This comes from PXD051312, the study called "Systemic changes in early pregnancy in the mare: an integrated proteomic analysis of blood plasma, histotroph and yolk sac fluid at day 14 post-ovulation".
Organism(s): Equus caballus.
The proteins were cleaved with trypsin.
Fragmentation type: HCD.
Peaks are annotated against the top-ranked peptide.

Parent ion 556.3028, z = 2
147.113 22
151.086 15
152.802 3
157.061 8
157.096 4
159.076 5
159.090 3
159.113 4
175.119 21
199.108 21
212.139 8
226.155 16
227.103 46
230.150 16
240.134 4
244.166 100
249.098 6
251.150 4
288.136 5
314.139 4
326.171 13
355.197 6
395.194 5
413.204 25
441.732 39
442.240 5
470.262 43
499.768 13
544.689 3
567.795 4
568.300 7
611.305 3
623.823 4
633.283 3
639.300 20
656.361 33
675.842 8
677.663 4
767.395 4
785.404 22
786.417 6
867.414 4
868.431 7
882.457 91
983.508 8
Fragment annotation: 147.113 -> y1 +K, 244.166 -> y2 +P, 470.262 -> y4 +PE, 656.361 -> y6 +VS, 785.404 -> y7 +E, 882.457 -> y8 +P, 441.732 -> y8++, 983.508 -> y9 +T, 230.150 -> b2 +KT, 226.155 -> y2-H2O, 355.197 -> y3-H2O, 767.395 -> y7-H2O, 212.139 -> b2-H2O, 199.108 -> internal TP, 227.103 -> internal PE, 326.171 -> internal PEV, 413.204 -> internal PEVS, 639.300 -> internal PEVSPE
Peptide call: KTPEVSPEPK
Probability: 0.99
PTMs: none
Chemical formula: C49H82N12O17
Mass error: -0.9 ppm
Bond coverage: 7 of 9
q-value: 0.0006
Termini: one end was not made by the enzyme